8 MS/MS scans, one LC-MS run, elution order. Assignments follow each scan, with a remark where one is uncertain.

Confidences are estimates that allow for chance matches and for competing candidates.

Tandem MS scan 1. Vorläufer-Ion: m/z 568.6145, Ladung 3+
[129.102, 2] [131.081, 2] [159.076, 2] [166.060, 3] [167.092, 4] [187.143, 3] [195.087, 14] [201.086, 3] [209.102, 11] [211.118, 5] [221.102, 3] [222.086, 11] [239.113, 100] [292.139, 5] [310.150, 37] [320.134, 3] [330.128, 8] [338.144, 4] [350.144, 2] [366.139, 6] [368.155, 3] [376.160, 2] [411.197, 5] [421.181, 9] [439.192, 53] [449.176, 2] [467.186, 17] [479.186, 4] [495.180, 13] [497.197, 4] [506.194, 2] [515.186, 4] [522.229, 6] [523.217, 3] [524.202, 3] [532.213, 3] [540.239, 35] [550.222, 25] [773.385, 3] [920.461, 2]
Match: no confident match
Measured neutral mass: 1702.822 Da

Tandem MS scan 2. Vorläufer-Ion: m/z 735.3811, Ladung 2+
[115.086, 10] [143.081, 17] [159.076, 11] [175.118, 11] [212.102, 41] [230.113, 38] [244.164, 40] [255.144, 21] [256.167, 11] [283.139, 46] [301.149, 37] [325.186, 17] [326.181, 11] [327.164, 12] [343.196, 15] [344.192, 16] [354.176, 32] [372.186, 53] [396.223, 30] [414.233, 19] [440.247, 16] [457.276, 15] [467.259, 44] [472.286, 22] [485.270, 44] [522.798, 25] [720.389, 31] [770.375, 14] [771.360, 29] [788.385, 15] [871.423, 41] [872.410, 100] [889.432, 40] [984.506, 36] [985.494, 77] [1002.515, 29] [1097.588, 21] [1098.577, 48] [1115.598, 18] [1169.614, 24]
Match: no confident match
Measured neutral mass: 1468.748 Da

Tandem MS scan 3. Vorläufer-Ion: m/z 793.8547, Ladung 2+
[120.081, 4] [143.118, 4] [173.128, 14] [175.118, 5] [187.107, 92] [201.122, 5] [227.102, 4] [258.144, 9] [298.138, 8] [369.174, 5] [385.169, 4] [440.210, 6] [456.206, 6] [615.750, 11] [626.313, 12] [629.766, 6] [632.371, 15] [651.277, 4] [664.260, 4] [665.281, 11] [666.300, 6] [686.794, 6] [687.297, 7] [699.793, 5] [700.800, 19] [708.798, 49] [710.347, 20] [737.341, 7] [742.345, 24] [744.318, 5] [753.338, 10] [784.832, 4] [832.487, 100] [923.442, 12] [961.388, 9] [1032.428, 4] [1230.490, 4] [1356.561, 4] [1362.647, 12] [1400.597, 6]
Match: VAPGTEAPAEPEAAAPA plus a calcium ion in place of two protons (+37.947 Da), site not determined
Certainty: 40%
Alternative assignments: none of these (prob. 60%)
Measured neutral mass: 1585.695 Da
Marked peaks: y2 (187.107) | y3 (258.144) | y7 (664.260) | y10 (961.388) | y11 (1032.428) | b7 (626.313) | b10 (923.442) | b15 (1400.597) | a2 (143.118) | internal EAP (298.138) | internal EAPA (369.174) | internal PGTE (385.169) | internal PGTEA (456.206)

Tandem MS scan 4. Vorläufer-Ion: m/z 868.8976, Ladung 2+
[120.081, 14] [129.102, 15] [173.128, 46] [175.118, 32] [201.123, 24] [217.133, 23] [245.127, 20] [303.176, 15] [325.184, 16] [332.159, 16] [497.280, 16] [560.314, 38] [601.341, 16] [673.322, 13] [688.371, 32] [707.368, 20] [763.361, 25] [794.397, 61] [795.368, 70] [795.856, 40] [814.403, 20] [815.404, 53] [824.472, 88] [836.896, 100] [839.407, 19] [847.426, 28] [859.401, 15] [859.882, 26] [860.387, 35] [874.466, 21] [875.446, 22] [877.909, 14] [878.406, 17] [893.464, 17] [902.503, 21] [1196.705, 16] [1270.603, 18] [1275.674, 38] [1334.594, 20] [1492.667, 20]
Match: FPSASDM[Oxidation]E[Dehydrated]SVQGSIQR
Certainty: 45%
Alternative assignments: FPSASD[Dehydrated]M[Oxidation]ESVQGSIQR (prob. 30%); FPSAS[Dehydrated]DM[Oxidation]ESVQGSIQR (prob. 15%)
These differ only in where the modification sits.
Measured neutral mass: 1735.781 Da
Marked peaks for the first candidate: y1 (175.118) | y2 (303.176) | y5 (560.314) | y6 (688.371) | y8 (874.466) | y12 (1334.594) | y14 (1492.667) | y15++ (795.368) | b2 (245.127) | b3 (332.159) | y12-CH4SO (1270.603) | y15-CH4SO++ (763.361) | a2 (217.133) | precursor-CH4SO++ (836.896) | precursor-NH3++ (860.387) | immonium F (120.081)

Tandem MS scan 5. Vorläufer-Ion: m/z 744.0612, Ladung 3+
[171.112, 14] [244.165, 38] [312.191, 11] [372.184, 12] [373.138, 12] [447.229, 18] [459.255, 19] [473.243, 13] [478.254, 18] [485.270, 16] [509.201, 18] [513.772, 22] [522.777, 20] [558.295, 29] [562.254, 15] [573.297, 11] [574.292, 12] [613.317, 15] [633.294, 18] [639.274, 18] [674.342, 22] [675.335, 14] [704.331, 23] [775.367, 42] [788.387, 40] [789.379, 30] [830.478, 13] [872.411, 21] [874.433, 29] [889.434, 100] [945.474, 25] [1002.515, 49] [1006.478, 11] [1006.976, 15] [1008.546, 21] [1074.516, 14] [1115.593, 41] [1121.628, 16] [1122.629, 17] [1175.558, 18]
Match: AVAIM[Oxidation]K[Glutaryl]AASAALITNTNSQPK
Certainty: 90%
Precursor error: -2.6 ppm | Measured neutral mass: 2229.162 Da
Marked peaks: y2 (244.165) | y4 (459.255) | y5 (573.297) | y6 (674.342) | y7 (788.387) | y8 (889.434) | y9 (1002.515) | b2 (171.112) | b10++ (522.777) | b11++ (558.295) | y8-NH3 (872.411) | b10-H2O++ (513.772) | precursor++ (1115.593) | internal AIM[Oxidation]K[Glutaryl] (574.292)

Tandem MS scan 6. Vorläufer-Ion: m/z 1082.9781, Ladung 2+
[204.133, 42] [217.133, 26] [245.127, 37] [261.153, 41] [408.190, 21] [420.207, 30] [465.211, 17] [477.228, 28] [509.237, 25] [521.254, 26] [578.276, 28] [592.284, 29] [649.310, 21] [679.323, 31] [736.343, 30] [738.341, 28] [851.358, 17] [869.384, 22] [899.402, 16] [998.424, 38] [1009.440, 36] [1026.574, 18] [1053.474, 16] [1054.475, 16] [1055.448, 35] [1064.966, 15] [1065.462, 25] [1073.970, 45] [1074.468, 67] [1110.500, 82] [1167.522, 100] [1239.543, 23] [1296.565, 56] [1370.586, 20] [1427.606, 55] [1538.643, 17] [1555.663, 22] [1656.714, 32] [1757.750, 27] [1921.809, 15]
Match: unknown
Measured neutral mass: 2163.942 Da

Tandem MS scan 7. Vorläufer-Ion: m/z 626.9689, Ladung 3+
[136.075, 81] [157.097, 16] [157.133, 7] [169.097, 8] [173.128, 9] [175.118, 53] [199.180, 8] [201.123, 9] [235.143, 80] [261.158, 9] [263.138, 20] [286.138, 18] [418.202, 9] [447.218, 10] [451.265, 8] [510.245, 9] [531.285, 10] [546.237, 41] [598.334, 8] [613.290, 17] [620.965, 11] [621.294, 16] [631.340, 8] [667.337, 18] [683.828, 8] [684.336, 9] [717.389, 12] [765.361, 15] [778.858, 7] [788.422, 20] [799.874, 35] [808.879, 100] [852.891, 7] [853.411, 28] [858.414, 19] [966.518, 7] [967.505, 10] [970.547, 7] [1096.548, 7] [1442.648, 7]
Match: YVSYALLAGDASVLQDR + a potassium ion in place of a proton (+37.956 Da) (site open)
Certainty: 90%
Measured neutral mass: 1877.885 Da
Marked peaks: y1 (175.118) | y3 (418.202) | y4 (531.285) | y6 (717.389) | y7 (788.422) | y13++ (683.828) | y14++ (765.361) | y15++ (808.879) | y16++ (858.414) | b2 (263.138) | y15-H2O++ (799.874) | a2 (235.143) | precursor-H2O+++ (620.965) | precursor-NH3+++ (621.294) | immonium Y (136.075) | y13++ isotope (684.336)

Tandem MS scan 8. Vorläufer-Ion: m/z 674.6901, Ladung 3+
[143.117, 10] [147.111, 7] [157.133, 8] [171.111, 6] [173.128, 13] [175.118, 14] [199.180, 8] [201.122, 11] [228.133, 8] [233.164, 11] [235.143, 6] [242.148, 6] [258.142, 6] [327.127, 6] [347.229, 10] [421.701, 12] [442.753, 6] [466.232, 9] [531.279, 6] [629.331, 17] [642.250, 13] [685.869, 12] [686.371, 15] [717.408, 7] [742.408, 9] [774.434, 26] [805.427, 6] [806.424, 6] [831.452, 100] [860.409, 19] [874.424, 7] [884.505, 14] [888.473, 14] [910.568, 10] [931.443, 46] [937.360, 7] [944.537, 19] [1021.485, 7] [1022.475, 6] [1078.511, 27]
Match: K[Carbamidomethyl]AVSADSSGAFIGGGELASLK
Certainty: 25%
Alternative assignments: [Carbamidomethyl]-KAVSADSSGAFIGGGELASLK (prob. 10%); KAVSAD[Carbamidomethyl]SSGAFIGGGELASLK (prob. 5%); none of these (prob. 60%)
These differ only in where the modification sits.
Measured neutral mass: 2021.048 Da
Marked peaks for the first candidate: y1 (147.111) | y3 (347.229) | y7 (717.408) | y8 (774.434) | y9 (831.452) | y10 (944.537) | b6 (629.331) | b9 (860.409) | b10 (931.443) | b10++ (466.232) | b11 (1078.511) | y4-NH3++ (201.122) | b9-H2O++ (421.701) | internal AV-CO (143.117) | internal AV (171.111) | internal IGG (228.133) | internal AVS (258.142)

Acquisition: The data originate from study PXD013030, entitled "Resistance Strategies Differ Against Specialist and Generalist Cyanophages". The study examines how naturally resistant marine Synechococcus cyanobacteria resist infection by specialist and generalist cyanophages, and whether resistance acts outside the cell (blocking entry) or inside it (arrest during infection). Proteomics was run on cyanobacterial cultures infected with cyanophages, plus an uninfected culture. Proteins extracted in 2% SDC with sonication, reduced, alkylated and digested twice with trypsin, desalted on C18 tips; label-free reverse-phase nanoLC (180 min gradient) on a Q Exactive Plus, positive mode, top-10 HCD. Recorded for this sample: organism: Synechococcus; treatment: cyanophage infection. Digestion: trypsin. The method of fragmentation was HCD.